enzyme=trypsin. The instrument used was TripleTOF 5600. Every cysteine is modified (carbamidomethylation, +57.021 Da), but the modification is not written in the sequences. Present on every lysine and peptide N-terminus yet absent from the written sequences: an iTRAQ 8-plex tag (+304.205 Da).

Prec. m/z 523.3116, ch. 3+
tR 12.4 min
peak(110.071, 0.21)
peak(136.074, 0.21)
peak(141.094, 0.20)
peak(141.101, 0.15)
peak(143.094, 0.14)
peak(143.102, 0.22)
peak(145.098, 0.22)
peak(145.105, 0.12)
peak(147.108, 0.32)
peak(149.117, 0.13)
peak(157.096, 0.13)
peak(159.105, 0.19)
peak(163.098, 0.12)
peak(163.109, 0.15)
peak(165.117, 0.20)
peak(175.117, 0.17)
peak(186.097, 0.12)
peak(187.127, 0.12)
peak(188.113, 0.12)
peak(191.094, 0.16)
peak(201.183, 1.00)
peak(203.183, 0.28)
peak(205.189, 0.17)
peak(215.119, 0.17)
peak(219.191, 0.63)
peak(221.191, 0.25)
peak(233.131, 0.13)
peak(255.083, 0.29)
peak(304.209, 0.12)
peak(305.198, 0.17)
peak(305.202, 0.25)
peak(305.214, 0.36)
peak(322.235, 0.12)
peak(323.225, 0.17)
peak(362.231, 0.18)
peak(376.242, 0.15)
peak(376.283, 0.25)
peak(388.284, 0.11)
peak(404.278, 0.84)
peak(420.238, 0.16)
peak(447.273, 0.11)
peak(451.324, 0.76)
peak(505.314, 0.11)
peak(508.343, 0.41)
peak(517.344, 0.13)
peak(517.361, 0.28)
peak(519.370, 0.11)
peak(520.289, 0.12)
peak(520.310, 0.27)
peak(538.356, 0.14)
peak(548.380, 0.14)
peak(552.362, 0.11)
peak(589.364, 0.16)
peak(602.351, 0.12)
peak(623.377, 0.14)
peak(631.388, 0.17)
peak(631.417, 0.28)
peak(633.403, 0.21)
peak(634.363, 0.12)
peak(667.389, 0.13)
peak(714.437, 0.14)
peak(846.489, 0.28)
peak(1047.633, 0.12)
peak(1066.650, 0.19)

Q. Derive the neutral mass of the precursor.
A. 1566.913 Da, obtained as 3 × (m/z − 1.00728).

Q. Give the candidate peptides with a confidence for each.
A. VLNTNVDGK
Match probability: 0.99

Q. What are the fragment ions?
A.
mz,ion
305.214,whole tag
376.283,a1
404.278,b1
451.324,y1
508.343,y2
517.361,b2
623.377,y3
631.417,b3
714.437,b4-H2O
846.489,b5

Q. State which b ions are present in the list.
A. b1, b2, b3 and b5.

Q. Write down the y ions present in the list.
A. y1, y2 and y3.

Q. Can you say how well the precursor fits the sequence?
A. The calculated value is m/z 523.3136, and the resulting error is -3.9 ppm.